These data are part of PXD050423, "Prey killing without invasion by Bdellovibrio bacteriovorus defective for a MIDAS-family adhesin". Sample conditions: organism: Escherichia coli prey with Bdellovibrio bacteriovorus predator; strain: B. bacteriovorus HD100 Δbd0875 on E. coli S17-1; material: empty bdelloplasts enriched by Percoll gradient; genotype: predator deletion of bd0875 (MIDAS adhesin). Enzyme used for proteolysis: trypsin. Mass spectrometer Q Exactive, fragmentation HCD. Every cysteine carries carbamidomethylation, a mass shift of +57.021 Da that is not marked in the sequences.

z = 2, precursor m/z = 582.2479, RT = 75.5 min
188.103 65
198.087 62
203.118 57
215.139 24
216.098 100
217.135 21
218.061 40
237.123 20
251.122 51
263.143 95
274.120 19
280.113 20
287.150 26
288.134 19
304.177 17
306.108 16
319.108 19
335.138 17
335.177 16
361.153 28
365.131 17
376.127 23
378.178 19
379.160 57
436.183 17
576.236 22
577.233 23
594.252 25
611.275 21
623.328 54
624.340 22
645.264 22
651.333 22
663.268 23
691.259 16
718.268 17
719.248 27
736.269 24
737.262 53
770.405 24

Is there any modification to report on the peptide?
No modification to report.

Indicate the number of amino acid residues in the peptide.
10 residues long.

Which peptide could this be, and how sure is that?
NTYGTGCFML
Confidence: very high

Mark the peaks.
188.10 -> a2, 198.09 -> b2-H2O, 216.10 -> b2, 218.06 -> GC internal, 263.14 -> y2, 319.11 -> TGC internal, 361.15 -> b3-H2O, 365.13 -> GCF internal, 376.13 -> GTGC internal, 379.16 -> b3, 436.18 -> b4, 576.24 -> b6-H2O, 577.23 -> b6-NH3, 594.25 -> b6, 736.27 -> b7-H2O, 737.26 -> b7-NH3